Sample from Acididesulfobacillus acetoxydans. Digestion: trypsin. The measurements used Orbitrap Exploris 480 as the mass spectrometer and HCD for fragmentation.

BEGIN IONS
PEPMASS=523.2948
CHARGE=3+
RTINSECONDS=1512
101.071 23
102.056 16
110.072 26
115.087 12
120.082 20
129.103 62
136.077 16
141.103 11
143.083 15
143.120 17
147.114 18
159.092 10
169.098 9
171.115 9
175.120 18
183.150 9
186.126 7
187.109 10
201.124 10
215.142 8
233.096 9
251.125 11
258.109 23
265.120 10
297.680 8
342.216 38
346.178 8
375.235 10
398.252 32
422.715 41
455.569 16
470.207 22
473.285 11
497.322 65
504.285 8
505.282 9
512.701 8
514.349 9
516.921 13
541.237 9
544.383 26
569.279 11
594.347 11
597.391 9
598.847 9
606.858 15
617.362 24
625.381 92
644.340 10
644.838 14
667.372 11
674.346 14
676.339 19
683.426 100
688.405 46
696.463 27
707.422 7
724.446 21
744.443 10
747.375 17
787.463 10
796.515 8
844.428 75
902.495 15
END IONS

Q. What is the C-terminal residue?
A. It is lysine (K).

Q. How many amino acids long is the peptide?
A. The peptide is 14 residues long.

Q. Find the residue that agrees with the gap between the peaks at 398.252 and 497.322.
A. The two peaks differ by 99.070; this matches valine (V), residue mass 99.068.

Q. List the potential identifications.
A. RGIAVQVPAWDVEK - very strong, 99%

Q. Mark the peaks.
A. 147.114 [y1]; 676.339 [y5]; 747.375 [y6]; 844.428 [y7]; 422.715 [y7++]; 398.252 [b4]; 497.322 [b5]; 625.381 [b6]; 724.446 [b7]; 129.103 [y1-H2O]; 707.422 [b7-NH3]; 470.207 [int. PAWD]; 569.279 [int. PAWDV]; 101.071 [Imm-Q]; 102.056 [Imm-E]; 159.092 [Imm-W]

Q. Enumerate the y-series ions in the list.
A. y1, y5, y6 and y7.

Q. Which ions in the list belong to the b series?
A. b4, b5, b6 and b7.

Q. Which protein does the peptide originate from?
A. Pyruvate:ferredoxin oxidoreductase (DEACI_1060, A0A8S0XVN2), residues 677 to 690.